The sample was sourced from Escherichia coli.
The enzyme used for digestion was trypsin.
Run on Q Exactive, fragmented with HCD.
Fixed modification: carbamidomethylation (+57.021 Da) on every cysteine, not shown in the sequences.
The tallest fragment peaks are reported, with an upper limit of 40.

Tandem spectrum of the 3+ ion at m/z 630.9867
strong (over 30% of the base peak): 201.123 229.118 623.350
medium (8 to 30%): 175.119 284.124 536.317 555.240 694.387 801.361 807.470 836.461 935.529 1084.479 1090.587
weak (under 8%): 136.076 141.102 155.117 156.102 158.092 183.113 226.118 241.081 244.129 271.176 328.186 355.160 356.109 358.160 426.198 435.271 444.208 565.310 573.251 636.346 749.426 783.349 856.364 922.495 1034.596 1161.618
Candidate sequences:
- DIEEDKAPADLASTFLR (99%)
Modifications: none
Mass error: +0.6 ppm
Intensity explained: 72%
Protein: Cytoskeleton protein RodZ (rodZ, Q7ABM8)
Residues the ladder does not order: D1-I2, E4-K6, P8-A9, F15-L16
Matched peaks: y1 +R at 175.119; y3 +FL at 435.271; y4 +T at 536.317; y5 +S at 623.350; y6 +A at 694.387; y7 +L at 807.470; y8 +D at 922.495; y10 +PA at 1090.587; y11 +A at 1161.618; b2 +DI at 229.118; b3 +E at 358.160; b7 at 801.361; b10 +PAD at 1084.479; y1-NH3 at 158.092; y2-NH3 at 271.176; b7-H2O at 783.349; a2 at 201.123; internal-DK at 244.129; internal-PAD at 284.124; internal-APAD at 355.160; internal-EDKA at 444.208
Another precursor seems to contribute: DLVVSLAYQVR (2+, m/z 631.86): b3 at 328.186; y4 at 565.310; y5 at 636.346; y6 at 749.426; y7 at 836.461; y8 at 935.529; y9 at 1034.596